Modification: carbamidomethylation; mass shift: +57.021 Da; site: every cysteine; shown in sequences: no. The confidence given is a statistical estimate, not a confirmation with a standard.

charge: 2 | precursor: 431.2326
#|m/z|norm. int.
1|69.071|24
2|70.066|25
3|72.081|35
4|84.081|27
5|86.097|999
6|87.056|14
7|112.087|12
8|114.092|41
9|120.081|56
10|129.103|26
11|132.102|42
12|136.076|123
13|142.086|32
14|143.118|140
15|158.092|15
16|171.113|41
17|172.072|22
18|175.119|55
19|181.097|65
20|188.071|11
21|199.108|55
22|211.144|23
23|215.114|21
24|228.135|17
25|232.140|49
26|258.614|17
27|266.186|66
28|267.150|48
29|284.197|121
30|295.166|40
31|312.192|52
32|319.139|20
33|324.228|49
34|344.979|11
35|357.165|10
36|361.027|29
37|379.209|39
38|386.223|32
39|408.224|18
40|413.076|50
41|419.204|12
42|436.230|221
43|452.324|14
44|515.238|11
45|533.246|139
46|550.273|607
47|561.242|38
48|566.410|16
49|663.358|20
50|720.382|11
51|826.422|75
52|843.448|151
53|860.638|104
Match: IPTNNFR, probability 80%
What each peak is:
mz,ion
175.119,y1
436.230,y3
550.273,y4
211.144,b2
312.192,b3
158.092,y1-NH3
419.204,y3-NH3
533.246,y4-NH3
408.224,b4-H2O
284.197,a3
171.113,internal PT-CO
181.097,internal PT-H2O
199.108,internal PT
70.066,Imm-P
86.097,Imm-L/I
87.056,Imm-N
112.087,Imm-R-NH3
120.081,Imm-F

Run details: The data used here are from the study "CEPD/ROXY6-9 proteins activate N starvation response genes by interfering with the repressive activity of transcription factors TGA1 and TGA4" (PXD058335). The material is from Arabidopsis thaliana. Sample details: strain: Col-0; material: root; treatment: biotin 150 µM, 1 h; extract: streptavidin pull-down of biotinylated proteins. Digestion protease: trypsin. Instrument: Q Exactive HF. Peaks come from MaxQuant's processed lists, in which most multiply charged fragments are given as 1+.